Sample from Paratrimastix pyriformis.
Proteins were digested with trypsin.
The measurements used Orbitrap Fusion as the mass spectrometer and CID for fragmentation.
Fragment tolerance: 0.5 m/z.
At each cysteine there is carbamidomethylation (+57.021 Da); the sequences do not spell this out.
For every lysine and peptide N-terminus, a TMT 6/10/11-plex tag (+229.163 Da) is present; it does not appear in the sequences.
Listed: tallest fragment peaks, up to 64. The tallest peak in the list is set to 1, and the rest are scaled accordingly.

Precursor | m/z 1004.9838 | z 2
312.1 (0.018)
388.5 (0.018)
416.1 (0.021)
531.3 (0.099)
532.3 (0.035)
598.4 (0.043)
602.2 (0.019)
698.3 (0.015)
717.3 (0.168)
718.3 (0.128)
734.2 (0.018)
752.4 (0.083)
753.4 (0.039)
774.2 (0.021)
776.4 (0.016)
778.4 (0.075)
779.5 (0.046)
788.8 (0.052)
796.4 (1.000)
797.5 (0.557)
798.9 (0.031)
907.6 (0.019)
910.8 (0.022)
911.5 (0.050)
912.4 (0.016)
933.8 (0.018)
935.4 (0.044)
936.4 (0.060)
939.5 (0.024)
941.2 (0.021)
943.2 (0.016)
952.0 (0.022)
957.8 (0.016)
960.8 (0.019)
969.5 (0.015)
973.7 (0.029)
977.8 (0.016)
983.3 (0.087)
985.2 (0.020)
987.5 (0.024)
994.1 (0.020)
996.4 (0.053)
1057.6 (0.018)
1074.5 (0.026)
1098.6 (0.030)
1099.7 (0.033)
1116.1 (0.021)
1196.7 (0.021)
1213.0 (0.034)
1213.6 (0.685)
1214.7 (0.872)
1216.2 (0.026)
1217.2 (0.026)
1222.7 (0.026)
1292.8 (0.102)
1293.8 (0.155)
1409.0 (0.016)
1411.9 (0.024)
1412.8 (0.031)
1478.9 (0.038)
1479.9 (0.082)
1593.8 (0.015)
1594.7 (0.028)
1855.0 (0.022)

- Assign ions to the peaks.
  598.4: y6
796.4: y8 +PT
911.5: y9 +D
1074.5: y10 +Y
1292.8: y12 +AF
1478.9: y14 +AD
416.1: b1 +W
531.3: b2 +D
717.3: b4 +AD
935.4: b6 +AF
1098.6: b7 +Y
1213.6: b8 +D
778.4: y8-H2O
532.3: b2 iso1
797.5: y8 iso1
912.4: y9 iso1

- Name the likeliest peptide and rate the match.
  * WDADAFYDPTPATPGR (secure, 99%)

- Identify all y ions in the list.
  y6, y8, y9, y10, y12 and y14.